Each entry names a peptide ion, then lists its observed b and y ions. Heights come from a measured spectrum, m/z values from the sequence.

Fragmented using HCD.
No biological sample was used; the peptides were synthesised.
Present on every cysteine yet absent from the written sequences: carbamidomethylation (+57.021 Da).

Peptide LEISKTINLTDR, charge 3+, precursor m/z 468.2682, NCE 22
175.119 1 y1
243.134 30 b2
391.194 4 y3
480.777 5 y8 2+
504.278 3 y4
524.293 21 y9 2+
580.835 100 y10 2+
618.321 4 y5
645.357 27 y11 2+
731.405 2 y6
832.452 3 y7

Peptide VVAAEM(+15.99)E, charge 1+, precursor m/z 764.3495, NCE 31
199.144 28 b2
270.181 50 b3
295.096 100 y2
341.218 15 b4
424.138 23 y3
470.261 14 b5
495.176 18 y4
566.213 18 y5

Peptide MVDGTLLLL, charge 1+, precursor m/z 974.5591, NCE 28
346.143 15 b3
504.212 33 b5
617.296 85 b6
730.380 100 b7
843.464 28 b8

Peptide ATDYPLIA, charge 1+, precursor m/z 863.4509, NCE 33
173.092 13 b2
203.139 40 y2
288.119 86 b3
316.223 8 y3
413.276 100 y4
451.182 19 b4
548.235 33 b5
661.319 21 b6
774.403 7 b7

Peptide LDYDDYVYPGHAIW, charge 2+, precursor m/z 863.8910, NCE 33
205.097 24 y1
229.118 50 b2
318.181 6 y2
392.182 18 b3
507.209 20 b4
583.299 6 y5
622.235 18 b5
680.352 100 y6
785.299 9 b6
843.415 47 y7
884.367 4 b7
942.483 7 y8
1105.547 5 y9
1220.573 4 y10
1335.600 4 y11
1338.564 2 b11
1409.601 3 b12
1498.664 1 y12
1522.685 1 b13
1613.691 2 y13

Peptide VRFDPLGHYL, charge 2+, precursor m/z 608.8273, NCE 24
132.102 3 y1
256.177 2 b2
295.165 18 y2
432.224 8 y3
461.748 98 b8 2+
489.246 8 y4
518.272 48 b4
543.280 100 b9 2+
559.293 1 y9 2+
602.330 1 y5
699.382 41 y6
728.409 11 b6
785.430 25 b7
922.489 26 b8
961.478 2 y8

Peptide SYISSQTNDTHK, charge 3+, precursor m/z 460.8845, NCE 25
147.113 8 y1
251.103 55 b2
284.172 6 y2
358.172 1 y6 2+
364.187 5 b3
385.219 8 y3
422.201 10 y7 2+
451.219 1 b4
465.717 39 y8 2+
509.233 100 y9 2+
565.775 96 y10 2+
614.289 15 y5
647.307 5 y11 2+
715.337 36 y6
843.396 10 y7
930.428 25 y8
1017.460 25 y9

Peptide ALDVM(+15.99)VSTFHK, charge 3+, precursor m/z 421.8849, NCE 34
147.113 21 y1
185.128 30 b2
284.172 73 y2
300.155 21 b3
399.224 8 b4
431.240 24 y3
433.215 17 y7 2+
482.750 7 y8 2+
532.288 26 y4
540.263 4 y9 2+
546.259 4 b5
619.320 100 y5
718.388 69 y6
732.360 1 b7
865.424 33 y7
964.492 3 y8
1079.519 2 y9